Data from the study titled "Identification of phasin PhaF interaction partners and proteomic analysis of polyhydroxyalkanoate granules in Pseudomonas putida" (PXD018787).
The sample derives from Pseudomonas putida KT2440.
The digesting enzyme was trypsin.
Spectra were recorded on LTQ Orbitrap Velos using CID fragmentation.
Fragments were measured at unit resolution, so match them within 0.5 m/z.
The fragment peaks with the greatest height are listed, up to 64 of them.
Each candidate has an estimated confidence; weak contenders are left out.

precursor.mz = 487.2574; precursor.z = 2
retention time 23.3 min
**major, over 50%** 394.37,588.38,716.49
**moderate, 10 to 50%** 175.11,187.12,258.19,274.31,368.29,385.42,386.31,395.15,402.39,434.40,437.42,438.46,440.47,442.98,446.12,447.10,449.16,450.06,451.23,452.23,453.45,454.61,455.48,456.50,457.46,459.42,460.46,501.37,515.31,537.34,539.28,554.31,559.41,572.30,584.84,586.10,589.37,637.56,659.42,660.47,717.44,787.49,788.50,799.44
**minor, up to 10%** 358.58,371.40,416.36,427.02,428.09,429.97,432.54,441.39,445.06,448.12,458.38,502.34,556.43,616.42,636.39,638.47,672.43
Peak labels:
* 175.11 = y1 +R
* 274.31 = y2 +V
* 402.39 = y3 +Q
* 501.37 = y4 +V
* 588.38 = y5 +S
* 659.42 = y6 +A
* 716.49 = y7 +G
* 358.58 = y7 2+
* 787.49 = y8 +A
* 394.37 = y8 2+
* 187.12 = b2 +GE
* 258.19 = b3 +A
* 386.31 = b5 +GA
* 572.30 = b7 +SV
* 799.44 = b9 +QV
* 554.31 = b7-H2O
* 672.43 = a8
* 502.34 = y4 13C
* 589.37 = y5 13C
* 660.47 = y6 13C
* 717.44 = y7 13C
* 788.50 = y8 13C
First choice: GEAGASVQVR
Confidence: fairly high, 90%
Runners-up: none in contention
Modified residues: none; Chemical formula: C39H68N14O15; Monoisotopic mass: 972.4989 Da; Precursor error: +1.4 ppm; Share of listed intensity explained: 49%; Protein match: Surface adhesion protein (PP_0806, Q88PP2); Protein positions: 2415-2424; Species: Pseudomonas putida; Measured neutral mass: 972.500 Da